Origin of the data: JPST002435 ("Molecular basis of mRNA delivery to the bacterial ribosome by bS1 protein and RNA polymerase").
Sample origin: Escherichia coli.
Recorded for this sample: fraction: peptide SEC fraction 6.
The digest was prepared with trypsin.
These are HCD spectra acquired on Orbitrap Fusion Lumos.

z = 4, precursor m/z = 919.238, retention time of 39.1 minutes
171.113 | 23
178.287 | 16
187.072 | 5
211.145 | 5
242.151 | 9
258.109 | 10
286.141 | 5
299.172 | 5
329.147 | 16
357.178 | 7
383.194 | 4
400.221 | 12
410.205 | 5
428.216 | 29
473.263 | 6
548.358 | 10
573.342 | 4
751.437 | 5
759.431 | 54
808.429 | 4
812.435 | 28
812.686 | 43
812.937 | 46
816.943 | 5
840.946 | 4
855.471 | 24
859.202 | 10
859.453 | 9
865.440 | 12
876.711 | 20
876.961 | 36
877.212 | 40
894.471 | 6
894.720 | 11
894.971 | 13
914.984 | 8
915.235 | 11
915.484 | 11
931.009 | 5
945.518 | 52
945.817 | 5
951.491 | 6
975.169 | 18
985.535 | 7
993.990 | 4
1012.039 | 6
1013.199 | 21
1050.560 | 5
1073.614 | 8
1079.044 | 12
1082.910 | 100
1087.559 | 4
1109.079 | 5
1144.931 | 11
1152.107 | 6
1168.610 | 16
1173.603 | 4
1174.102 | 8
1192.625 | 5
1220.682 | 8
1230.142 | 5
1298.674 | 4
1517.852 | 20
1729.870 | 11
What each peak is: 548.358 is y(4)+, 945.518 is y(8)+, 473.263 is y(8)++, 1073.614 is y(9)+ +K, 1220.682 is y(10)+ +F, 1517.852 is y(13)+ +PSL, 759.431 is y(13)++, 816.943 is y(14)++ +D, 1012.039 is y(17)++ +YQV, 1109.079 is y(19)++ +GH, 1173.603 is y(20)++ +E, 1230.142 is y(21)++ +I, 1298.674 is y(22)++ +H, 951.491 is y(24)+++ +QQ, 975.169 is y(25)+++ +A, 1050.560 is y(27)+++ +LL, 1082.910 is y(28)+++ +P, 1144.931 is y(30)+++ +GE, 1168.610 is y(31)+++ +A, 876.711 is y(31)++++, 894.471 is y(32)++++ +A, 171.113 is b(2)+ +VA, 242.151 is b(3)+ +A, 299.172 is b(4)+ +G, 428.216 is b(5)+ +E, 751.437 is b(8)+ +PLL, 1079.044 is b(20)++, 808.429 is y(14)-NH3++, 410.205 is b(5)-H2O+, 400.221 is a(5)+, 914.984 is prec-NH3++++, 187.072 is GE internal, 211.145 is PL internal, 258.109 is AGE internal, 329.147 is AAGE internal, 573.342 is PSLFK internal, 876.961 is y(31)++++ iso1, 877.212 is y(31)++++ iso2, 894.720 is y(32)++++ iso1, 894.971 is y(32)++++ iso2, 915.235 is prec-NH3++++ iso1, 915.484 is prec-NH3++++ iso2, 1174.102 is y(20)++ iso1
Possible sequences:
  VAAGEPLLAQQHIEGHYQVDPSLFKPNADFLLR | secure, 99%
PTMs: none
Theoretical neutral mass: 3672.9053 Da
Bonds covered: 19 of 32
Protein match: LexA repressor (lexA, P0A7C4)
Order not fixed by the main ion series: G15-H16, Y17-V19, P21-L23, P26-D29, F30-R33